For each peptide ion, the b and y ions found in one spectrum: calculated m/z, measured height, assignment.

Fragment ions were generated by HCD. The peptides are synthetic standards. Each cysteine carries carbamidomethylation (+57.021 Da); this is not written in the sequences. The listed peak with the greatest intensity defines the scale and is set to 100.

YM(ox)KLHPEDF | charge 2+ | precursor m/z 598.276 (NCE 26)
166.086 5 y1
281.113 10 y2
311.106 19 b2
345.176 1 b5^2
393.702 1 b6^2
410.156 2 y3
439.201 5 b3
443.227 2 y7^2
458.223 24 b7^2
507.209 100 y4
515.737 64 b8^2
516.745 16 y8^2
552.285 12 b4
644.267 14 y5
689.344 71 b5
757.352 8 y6
786.397 2 b6
885.446 35 y7
915.439 6 b7
1030.466 2 b8
1032.482 4 y8

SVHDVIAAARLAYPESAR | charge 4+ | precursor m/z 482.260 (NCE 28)
175.119 7 y1
187.108 2 b2
220.100 1 b4^2
246.156 3 y2
280.145 51 y5^2
324.167 9 b3
326.177 2 b6^2
333.188 42 y3
340.858 1 b10^3
361.677 1 y6^2
439.194 24 b4
462.231 33 y4
510.783 13 b10^2
531.788 1 y9^2
538.262 40 b5
559.283 59 y5
567.325 37 b11^2
580.644 2 y16^3
602.825 100 y11^2
602.844 100 b12^2
638.344 85 y12^2
651.346 13 b6
684.375 25 b13^2
694.886 3 y13^2
722.383 5 b7
864.457 1 b9
906.468 1 y8
1204.680 3 b12

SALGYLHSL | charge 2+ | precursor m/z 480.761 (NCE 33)
110.071 39 imm(H)
132.102 5 y1
159.076 68 b2
219.134 4 y2
272.160 8 b3
316.674 1 y5^2
329.182 3 b4
356.193 89 y3
401.727 5 y7^2
415.214 3 b8^2
469.277 19 y4
632.340 18 y5
689.362 100 y6
802.446 37 y7
873.483 2 y8

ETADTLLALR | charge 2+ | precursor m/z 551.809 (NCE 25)
175.119 14 y1
231.098 19 b2
288.203 23 y2
302.135 2 b3
343.732 2 y6^2
359.240 74 y3
401.245 1 y7^2
417.162 3 b4
436.764 2 y8^2
472.324 100 y4
487.287 4 y9^2
518.209 3 b5
585.408 63 y5
631.293 4 b6
686.456 55 y6
744.377 2 b7
801.483 52 y7
815.415 1 b8
872.520 74 y8
973.568 5 y9

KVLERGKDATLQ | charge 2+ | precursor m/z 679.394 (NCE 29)
147.076 30 y1
228.171 2 b2
260.160 15 y2
361.208 2 y3
432.245 4 y4
470.297 2 b4
499.293 2 b9^2
547.272 2 y5
549.817 17 b10^2
565.812 4 y10^2
606.359 100 b11^2
626.398 2 b5
811.515 6 b7
888.490 2 y8
926.542 11 b8
997.579 5 b9
1098.627 6 b10
1130.616 7 y10
1211.711 8 b11

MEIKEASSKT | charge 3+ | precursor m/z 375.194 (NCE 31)
120.066 100 y1
248.160 68 y2
261.090 59 b2
335.193 27 y3
375.703 27 y7^2
422.225 58 y4
493.262 64 y5
622.304 85 y6
750.399 81 y7

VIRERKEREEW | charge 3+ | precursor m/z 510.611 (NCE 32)
205.097 81 y1
213.160 23 b2
327.706 100 b5^2
369.261 22 b3
391.753 39 b6^2
456.275 23 b7^2
498.303 41 b4
516.765 89 y7^2
534.325 21 b8^2
581.286 89 y8^2
619.283 37 y4
659.337 33 y9^2
748.326 29 y5
876.421 83 y6

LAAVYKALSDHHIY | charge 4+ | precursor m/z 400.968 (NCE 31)
182.081 98 y1
185.128 54 b2
256.166 28 b3
285.145 8 y4^2
295.165 33 y2
342.659 2 y5^2
355.234 5 b4
386.175 12 y6^2
416.212 9 y10^3
432.224 50 y3
442.717 8 y7^2
472.914 18 y12^3
496.593 5 y13^3
542.283 65 y9^2
569.283 55 y4
623.814 100 y10^2
646.392 9 b6
653.849 4 b12^2
673.349 52 y11^2
684.310 14 y5
708.867 24 y12^2
717.429 7 b7
771.342 50 y6
884.426 32 y7
955.463 82 y8
1032.572 3 b10
1083.558 17 y9
1169.631 3 b11
1246.621 4 y10

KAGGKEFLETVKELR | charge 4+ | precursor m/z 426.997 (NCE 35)
175.119 26 y1
200.139 3 b2
221.642 2 b5^2
240.134 7 b7^3
257.161 2 b3
273.174 18 y4^2
286.164 2 b6^2
288.203 68 y2
314.182 15 b4
322.708 10 y5^2
359.698 3 b7^2
373.232 25 y6^2
378.889 1 y9^3
416.240 4 b8^2
417.246 81 y3
430.247 1 b12^3
437.753 24 y7^2
442.277 12 b5
464.601 3 y11^3
480.761 2 b9^2
483.608 4 y12^3
494.295 34 y8^2
502.616 23 y13^3
526.295 37 y14^3
531.285 4 b10^2
545.341 100 y4
567.830 25 y9^2
571.320 2 b6
632.351 19 y10^2
644.409 29 y5
696.398 2 y11^2
718.388 2 b7
724.909 2 y12^2
745.457 38 y6
753.420 4 y13^2
831.472 1 b8
874.499 28 y7
960.515 2 b9
987.583 7 y8
1061.563 1 b10
1134.652 2 y9
1263.694 1 y10

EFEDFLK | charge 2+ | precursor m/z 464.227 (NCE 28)
147.113 56 y1
260.197 41 y2
277.118 4 b2
326.171 2 y5^2
399.705 8 y6^2
407.265 37 y3
522.292 79 y4
651.335 100 y5
798.403 9 y6